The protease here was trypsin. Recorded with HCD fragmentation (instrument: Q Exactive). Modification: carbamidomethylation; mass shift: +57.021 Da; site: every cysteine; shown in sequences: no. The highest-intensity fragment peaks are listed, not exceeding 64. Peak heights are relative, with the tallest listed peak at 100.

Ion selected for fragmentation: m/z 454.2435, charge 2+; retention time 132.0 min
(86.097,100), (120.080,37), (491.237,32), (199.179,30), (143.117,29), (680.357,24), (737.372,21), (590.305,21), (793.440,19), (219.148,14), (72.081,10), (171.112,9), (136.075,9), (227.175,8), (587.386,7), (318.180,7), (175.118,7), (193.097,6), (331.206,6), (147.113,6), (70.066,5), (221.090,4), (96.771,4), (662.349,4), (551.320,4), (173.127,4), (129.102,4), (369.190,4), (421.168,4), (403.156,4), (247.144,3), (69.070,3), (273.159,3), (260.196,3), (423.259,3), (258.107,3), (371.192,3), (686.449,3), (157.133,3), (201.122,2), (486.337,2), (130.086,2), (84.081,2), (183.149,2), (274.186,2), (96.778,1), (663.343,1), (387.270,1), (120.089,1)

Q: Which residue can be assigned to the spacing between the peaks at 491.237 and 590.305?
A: The distance between the peaks is 99.068, which fits the residue mass of valine (V), 99.068.

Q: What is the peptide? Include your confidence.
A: GLFVCGVR - firm

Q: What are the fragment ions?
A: 72.081 -> imm. V, 86.097 -> imm. L/I, 120.080 -> imm. F, 143.117 -> a2, 171.112 -> b2, 175.118 -> y1, 219.148 -> internal-FV-CO, 247.144 -> internal-FV, 274.186 -> y2, 318.180 -> b3, 331.206 -> y3, 369.190 -> y6++, 491.237 -> y4, 590.305 -> y5, 737.372 -> y6